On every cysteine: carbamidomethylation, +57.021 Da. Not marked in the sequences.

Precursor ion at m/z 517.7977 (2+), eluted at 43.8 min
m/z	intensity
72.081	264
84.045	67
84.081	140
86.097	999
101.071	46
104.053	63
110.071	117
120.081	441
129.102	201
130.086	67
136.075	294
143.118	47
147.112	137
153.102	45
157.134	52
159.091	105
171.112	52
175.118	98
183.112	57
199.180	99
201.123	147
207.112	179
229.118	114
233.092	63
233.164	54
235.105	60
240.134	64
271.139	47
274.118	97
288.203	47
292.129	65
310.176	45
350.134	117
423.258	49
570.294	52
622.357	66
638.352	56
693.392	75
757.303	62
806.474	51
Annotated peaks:
- 147.112: y1
- 423.258: y3
- 622.357: y5
- 693.392: y6
- 806.474: y7
- 229.118: b2
- 129.102: y1-H2O
- 130.086: y1-NH3
- 201.123: a2
- 271.139: int(AAQ)
- 292.129: int(QY)
- 84.045: imm(Q-NH3)
- 84.081: imm(K-NH3)
- 86.097: imm(L/I)
- 101.071: imm(Q)
- 136.075: imm(Y)
Candidates:
1. LDLAAQYIK - very strong
PTMs: none | Chemical formula: C48H79N11O14 | Precursor mass error: +0.0 ppm | Share of listed intensity explained: 52%

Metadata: The sample was prepared from Ovis aries. The sample: strain: hair sheep. The digesting enzyme was trypsin. Source instrument: Q Exactive Plus.